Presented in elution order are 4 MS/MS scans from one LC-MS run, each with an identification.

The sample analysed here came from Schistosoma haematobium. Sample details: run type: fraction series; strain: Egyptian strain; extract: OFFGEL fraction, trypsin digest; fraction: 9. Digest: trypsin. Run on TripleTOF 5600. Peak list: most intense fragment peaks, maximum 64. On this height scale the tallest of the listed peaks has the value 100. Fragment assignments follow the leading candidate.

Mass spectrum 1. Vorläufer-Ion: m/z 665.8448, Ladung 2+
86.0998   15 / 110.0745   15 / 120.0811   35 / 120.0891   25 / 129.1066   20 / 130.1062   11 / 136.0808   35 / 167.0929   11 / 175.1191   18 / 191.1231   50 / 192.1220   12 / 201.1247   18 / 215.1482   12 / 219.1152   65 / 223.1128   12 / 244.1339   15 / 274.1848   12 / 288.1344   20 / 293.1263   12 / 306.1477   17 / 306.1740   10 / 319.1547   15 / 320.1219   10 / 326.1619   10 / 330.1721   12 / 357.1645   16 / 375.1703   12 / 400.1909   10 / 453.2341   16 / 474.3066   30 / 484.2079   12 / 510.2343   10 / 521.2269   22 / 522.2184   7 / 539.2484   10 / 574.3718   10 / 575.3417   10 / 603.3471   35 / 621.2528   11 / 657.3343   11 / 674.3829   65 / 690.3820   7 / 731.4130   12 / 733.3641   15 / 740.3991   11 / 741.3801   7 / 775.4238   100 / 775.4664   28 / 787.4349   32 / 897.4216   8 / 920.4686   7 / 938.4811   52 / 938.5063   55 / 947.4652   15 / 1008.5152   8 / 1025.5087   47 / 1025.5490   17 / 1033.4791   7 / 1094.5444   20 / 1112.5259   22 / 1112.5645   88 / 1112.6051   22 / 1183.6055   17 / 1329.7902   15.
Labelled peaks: y1+ +R = 175.1191, y2+ +V = 274.1848, y4+ +SL = 474.3066, y5+ +E = 603.3471, y6+ +A = 674.3829, y7+ +T = 775.4238, y8+ +Y = 938.5063, y9+ +S = 1025.5087, y10+ +S = 1112.5645, y11+ +A = 1183.6055, b2+ +FA = 219.1152, b3+ +S = 306.1477, y8-H2O+ = 920.4686, y9-NH3+ = 1008.5152, y10-H2O+ = 1094.5444, b3-H2O+ = 288.1344, b4-H2O+ = 375.1703, precursor-NH3++ = 657.3343, int SL = 201.1247, imm. F = 120.0811
Possible sequences:
* FASSYTAESLVR [highly likely]
Matched intensity: 49%
Bond coverage: 10 of 11
Measured neutral mass: 1329.675 Da
Residues whose order the peaks leave open: S9-L10

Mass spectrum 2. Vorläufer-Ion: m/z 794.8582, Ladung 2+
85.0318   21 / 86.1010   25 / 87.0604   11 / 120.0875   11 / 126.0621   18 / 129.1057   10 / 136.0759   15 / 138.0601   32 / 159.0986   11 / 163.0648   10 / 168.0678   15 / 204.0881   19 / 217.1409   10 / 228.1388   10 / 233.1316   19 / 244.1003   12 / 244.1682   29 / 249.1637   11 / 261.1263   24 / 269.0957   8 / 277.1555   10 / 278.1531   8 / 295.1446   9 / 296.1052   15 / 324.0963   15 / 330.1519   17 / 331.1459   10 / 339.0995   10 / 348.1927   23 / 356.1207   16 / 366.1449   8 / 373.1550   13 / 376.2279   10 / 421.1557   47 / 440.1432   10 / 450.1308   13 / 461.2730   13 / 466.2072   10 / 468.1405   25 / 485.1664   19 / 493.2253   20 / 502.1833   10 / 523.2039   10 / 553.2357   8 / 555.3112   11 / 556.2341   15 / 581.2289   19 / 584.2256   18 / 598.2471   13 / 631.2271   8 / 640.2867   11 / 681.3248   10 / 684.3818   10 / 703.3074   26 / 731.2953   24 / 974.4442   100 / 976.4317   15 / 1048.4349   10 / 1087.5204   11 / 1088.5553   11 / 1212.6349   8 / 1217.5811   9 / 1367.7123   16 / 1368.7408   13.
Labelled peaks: y2+ +PK = 244.1682, y7+ = 974.4442, y8+ +L = 1087.5204, b5+ = 502.1833, b4-NH3+ = 356.1207, b5-NH3+ = 485.1664, b6-NH3+ = 598.2471, int PYC[+57.0215] = 421.1557, imm. Y = 136.0759
Possible sequences:
* SGNNELPYC[+57.0215]YFPK [highly likely]
Matched intensity: 25%
Bond coverage: 3 of 12
Measured neutral mass: 1587.702 Da
Residues whose order the peaks leave open: S1-E5, P7-F11, P12-K13

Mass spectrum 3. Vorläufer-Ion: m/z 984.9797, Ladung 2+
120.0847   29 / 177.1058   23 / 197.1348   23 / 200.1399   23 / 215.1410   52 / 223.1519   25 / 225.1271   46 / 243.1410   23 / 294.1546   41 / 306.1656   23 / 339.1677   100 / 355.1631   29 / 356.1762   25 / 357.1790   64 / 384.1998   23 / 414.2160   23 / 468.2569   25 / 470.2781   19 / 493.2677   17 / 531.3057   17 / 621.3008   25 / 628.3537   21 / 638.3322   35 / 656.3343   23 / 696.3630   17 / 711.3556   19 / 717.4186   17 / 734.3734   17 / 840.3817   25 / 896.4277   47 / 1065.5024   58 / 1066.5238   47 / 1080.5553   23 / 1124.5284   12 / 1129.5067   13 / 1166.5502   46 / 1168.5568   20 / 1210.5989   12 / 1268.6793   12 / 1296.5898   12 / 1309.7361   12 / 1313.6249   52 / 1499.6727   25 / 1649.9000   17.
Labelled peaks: y5+ = 711.3556, y6+ +E = 840.3817, y8+ +PQ = 1065.5024, y9+ +T = 1166.5502, y10+ +F = 1313.6249, y11+ +W = 1499.6727, b3+ +EIN = 357.1790, b5+ +LW = 656.3343, y10-NH3+ = 1296.5898, b2-H2O+ = 225.1271, b3-H2O+ = 339.1677, b5-H2O+ = 638.3322, a2+ = 215.1410, int PQE = 355.1631, int NLW = 414.2160
Possible sequences:
* EINLWFTPQELC[+57.0215]QYK [almost certain]
Matched intensity: 48%
Bond coverage: 7 of 14
Measured neutral mass: 1967.945 Da
Residues whose order the peaks leave open: E1-N3, P8-Q9, L11-K15

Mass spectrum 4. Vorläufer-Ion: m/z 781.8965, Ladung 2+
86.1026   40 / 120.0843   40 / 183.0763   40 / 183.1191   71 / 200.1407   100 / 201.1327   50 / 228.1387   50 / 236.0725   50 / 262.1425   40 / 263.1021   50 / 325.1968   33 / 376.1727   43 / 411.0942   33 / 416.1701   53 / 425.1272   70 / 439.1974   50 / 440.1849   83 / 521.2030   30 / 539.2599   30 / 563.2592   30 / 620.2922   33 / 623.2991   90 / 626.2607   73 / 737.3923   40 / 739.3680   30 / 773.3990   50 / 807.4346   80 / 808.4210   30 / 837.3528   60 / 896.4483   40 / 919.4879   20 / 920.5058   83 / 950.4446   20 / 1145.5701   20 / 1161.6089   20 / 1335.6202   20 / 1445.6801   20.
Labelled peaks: y2+ +DK = 262.1425, y5+ +FDV = 623.2991, y7+ +AL = 807.4346, y8+ +I = 920.5058, b2+ +QV = 228.1387, b4-H2O+ = 439.1974, b4-NH3+ = 440.1849, b5-NH3+ = 626.2607, a2+ = 200.1407, precursor-NH3++ = 773.3990, imm. F = 120.0843
Possible sequences:
* QVNDWIALFDVDK [highly likely]
Matched intensity: 43%
Bond coverage: 5 of 12
Measured neutral mass: 1561.778 Da
Residues whose order the peaks leave open: Q1-V2, N3-W5, A7-L8, F9-V11, D12-K13